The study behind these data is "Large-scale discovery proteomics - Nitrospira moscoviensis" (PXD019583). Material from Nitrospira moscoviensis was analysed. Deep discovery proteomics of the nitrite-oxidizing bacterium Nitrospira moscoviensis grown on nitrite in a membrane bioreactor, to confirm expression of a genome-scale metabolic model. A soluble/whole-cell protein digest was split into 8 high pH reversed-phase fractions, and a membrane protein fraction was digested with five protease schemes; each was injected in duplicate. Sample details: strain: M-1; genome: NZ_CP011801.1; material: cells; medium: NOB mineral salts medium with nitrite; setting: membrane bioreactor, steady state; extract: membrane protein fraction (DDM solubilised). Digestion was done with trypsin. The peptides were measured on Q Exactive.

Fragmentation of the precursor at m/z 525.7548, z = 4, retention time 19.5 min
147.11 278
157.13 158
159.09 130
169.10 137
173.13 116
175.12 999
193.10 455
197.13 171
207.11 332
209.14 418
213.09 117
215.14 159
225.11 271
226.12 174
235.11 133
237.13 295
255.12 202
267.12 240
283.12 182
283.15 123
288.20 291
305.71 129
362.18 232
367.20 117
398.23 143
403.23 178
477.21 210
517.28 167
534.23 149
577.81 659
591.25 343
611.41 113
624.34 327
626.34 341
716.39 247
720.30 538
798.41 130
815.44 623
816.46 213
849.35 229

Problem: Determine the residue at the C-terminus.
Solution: The residue is arginine (R).

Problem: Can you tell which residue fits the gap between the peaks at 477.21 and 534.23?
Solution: With a residue mass of 57.02, glycine (G) matches the gap of 57.02.

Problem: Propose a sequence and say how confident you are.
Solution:
1. (-17.03)-QLHDGGEEPPFDRHVVER, secure

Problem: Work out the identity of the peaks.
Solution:
* 175.12 = y1
* 197.13 = a2
* 207.11 = b2-H2O
* 209.14 = internal HV-CO
* 237.13 = internal HV
* 362.18 = b3
* 398.23 = y6++
* 403.23 = y3
* 477.21 = b4
* 534.23 = b5
* 577.81 = y9++
* 591.25 = b6
* 626.34 = y10++
* 720.30 = b7
* 849.35 = b8

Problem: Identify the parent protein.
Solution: Protein TolQ (tolQ, A0A0K2GHI7), residues 94 to 111.

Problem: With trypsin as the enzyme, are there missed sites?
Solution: 1, located after R13.

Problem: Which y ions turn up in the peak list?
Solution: y1, y3, y6, y9 and y10.

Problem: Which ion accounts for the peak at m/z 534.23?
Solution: The peak at m/z 534.23 is b5: the first 5 residues (QLHDG), charge 1+.